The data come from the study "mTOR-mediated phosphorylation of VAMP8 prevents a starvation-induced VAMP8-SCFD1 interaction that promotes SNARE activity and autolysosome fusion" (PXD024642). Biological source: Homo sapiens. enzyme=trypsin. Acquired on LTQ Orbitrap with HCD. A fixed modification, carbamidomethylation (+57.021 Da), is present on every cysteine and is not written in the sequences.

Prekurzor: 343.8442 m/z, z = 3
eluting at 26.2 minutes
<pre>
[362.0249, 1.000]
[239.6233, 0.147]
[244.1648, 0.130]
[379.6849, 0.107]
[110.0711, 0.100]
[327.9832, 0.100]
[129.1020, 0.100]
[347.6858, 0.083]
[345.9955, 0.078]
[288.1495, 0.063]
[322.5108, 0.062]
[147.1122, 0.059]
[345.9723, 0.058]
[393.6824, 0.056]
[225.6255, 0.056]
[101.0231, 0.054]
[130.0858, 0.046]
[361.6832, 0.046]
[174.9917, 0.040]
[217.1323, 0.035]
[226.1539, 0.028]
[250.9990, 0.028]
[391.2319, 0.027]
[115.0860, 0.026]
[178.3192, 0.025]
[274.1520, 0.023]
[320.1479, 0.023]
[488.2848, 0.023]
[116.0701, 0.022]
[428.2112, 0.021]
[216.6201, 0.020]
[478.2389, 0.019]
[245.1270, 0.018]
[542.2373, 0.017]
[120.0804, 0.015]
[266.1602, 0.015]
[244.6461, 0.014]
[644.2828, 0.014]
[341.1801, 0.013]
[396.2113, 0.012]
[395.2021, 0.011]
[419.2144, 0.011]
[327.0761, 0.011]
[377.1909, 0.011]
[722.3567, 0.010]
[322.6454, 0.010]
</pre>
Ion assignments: [(110.0711, "immonium H"), (120.0804, "immonium F"), (129.1020, "y1-H2O"), (130.0858, "y1-NH3"), (147.1122, "y1"), (226.1539, "y2-H2O"), (244.1648, "y2"), (244.6461, "y4²⁺"), (266.1602, "b2"), (320.1479, "b5²⁺"), (322.5108, "parent-CH4SO³⁺"), (377.1909, "b3-H2O"), (391.2319, "y3"), (393.6824, "b6²⁺"), (395.2021, "b3"), (478.2389, "b4-CH4SO"), (488.2848, "y4"), (542.2373, "b4"), (722.3567, "b6-CH4SO")]
Candidates, best first:
* HKEM(+15.99)PFPK 0.99
Calculated monoisotopic mass: 1028.5113 Da
Error: -0.5 ppm
Share of listed intensity explained: 27%
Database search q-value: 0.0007
Species: Bos taurus